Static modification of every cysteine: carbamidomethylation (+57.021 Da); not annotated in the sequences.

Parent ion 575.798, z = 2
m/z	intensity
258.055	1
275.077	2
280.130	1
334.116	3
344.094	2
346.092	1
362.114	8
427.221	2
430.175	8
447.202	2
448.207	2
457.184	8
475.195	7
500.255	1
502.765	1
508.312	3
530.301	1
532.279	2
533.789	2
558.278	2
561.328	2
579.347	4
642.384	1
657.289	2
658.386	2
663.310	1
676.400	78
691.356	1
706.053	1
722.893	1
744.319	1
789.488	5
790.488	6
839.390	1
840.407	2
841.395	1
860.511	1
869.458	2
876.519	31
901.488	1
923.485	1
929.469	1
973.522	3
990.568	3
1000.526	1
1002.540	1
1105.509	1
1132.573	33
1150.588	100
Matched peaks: 508.31: y3 +K[+86.0368]FK, 579.35: y4 +A, 676.40: y5 +P, 789.49: y6 +L, 876.52: y7 +S, 990.57: y8 +N, 275.08: b2 +CN, 362.11: b3 +S, 475.20: b4 +L, 973.52: y8-NH3, 258.06: b2-NH3, 457.18: b4-H2O, 840.41: b7-NH3, 334.12: a3, 447.20: a4, 1150.59: precursor
Candidate: CNSLPAK[+86.0368]FK
Chance of being right: 0.85
Could also be: other (0.15)
Mods: hydroxyisobutyrylation on K7
Chemical formula: C51H83N13O15S
Monoisotopic mass: 1149.5852 Da
Share of listed intensity explained: 74%
Bonds covered: 6 of 8
Taxon: Mus musculus
Neutral mass: 1149.581 Da

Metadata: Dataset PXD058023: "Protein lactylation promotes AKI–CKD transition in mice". Taxon: Mus musculus. The digestion used trypsin. The instrument was timsTOF Pro. Note that fragments of known charge are reported as if singly charged.